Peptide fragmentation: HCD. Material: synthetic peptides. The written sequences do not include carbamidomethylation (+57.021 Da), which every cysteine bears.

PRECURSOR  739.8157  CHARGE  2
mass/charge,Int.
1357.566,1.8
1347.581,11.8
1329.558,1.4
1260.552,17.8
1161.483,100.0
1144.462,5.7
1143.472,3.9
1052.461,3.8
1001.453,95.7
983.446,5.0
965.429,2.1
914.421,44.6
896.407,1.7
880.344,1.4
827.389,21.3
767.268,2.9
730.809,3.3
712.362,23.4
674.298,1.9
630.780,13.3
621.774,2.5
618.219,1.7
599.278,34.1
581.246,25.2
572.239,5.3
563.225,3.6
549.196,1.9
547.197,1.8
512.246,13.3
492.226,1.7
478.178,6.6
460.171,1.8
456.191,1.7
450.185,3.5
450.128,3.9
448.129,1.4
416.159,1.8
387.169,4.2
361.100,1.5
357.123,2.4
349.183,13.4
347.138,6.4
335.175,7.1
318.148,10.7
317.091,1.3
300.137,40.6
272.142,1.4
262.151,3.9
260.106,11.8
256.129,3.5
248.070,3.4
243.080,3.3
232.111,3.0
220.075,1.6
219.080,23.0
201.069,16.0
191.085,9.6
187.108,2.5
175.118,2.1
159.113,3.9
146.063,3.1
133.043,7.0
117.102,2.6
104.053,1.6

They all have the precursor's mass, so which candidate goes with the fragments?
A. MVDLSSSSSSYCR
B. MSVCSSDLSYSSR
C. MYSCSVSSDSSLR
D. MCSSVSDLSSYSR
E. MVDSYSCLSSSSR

MSVCSSDLSYSSR, choice B.

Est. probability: 99%
Fragment ions: 104.053 -> Imm-M, 133.043 -> Imm-C(cam), 159.113 -> internal SV-CO, 175.118 -> y1, 187.108 -> internal SV, 191.085 -> a2, 201.069 -> b2-H2O, 219.080 -> b2, 220.075 -> internal CS-CO, 232.111 -> internal VC-CO, 248.070 -> internal CS, 260.106 -> internal VC, 262.151 -> y2, 300.137 -> b3-H2O, 318.148 -> b3, 347.138 -> internal SVC, 349.183 -> y3, 450.128 -> internal CSSD, 450.185 -> a4, 460.171 -> b4-H2O, 478.178 -> b4, 492.226 -> y9-H2O^2, 512.246 -> y4, 547.197 -> b5-H2O, 572.239 -> y10-H2O^2, 581.246 -> y10^2, 599.278 -> y5, 621.774 -> y11-H2O^2, 630.780 -> y11^2, 674.298 -> y12^2, 712.362 -> y6, 730.809 -> prec-H2O^2, 767.268 -> b7, 827.389 -> y7, 896.407 -> y8-H2O, 914.421 -> y8, 983.446 -> y9-H2O, 1001.453 -> y9, 1143.472 -> y10-H2O, 1144.462 -> y10-NH3, 1161.483 -> y10, 1260.552 -> y11, 1347.581 -> y12